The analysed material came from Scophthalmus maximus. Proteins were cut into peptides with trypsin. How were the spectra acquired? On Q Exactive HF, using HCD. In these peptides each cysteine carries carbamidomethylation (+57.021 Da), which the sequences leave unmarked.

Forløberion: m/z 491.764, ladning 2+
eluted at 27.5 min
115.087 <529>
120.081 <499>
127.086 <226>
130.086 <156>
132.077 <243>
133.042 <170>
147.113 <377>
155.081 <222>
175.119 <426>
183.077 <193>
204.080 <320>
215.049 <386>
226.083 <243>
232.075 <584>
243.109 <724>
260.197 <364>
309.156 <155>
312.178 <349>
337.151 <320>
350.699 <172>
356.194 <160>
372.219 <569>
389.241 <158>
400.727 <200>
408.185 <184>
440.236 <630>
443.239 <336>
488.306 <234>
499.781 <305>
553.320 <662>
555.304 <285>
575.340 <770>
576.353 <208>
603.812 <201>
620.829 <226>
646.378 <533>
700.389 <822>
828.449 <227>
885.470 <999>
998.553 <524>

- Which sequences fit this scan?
  1. (-17.03)-QAGPASVELK: very strong, 99%

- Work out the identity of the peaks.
  130.086 y1-NH3+, 147.113 y1+, 155.081 a2+, 183.077 b2+, 260.197 y2+, 309.156 a4+, 337.151 b4+, 372.219 y7++, 389.241 y3+, 400.727 y8++, 408.185 b5+, 488.306 y4+, 575.340 y5+, 646.378 y6+

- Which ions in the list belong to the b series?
  b2, b4 and b5.

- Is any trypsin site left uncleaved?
  None.

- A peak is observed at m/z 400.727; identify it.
  The peak at m/z 400.727 comes from y8++, that is, the last 8 residues (GPASVELK), charge 2+.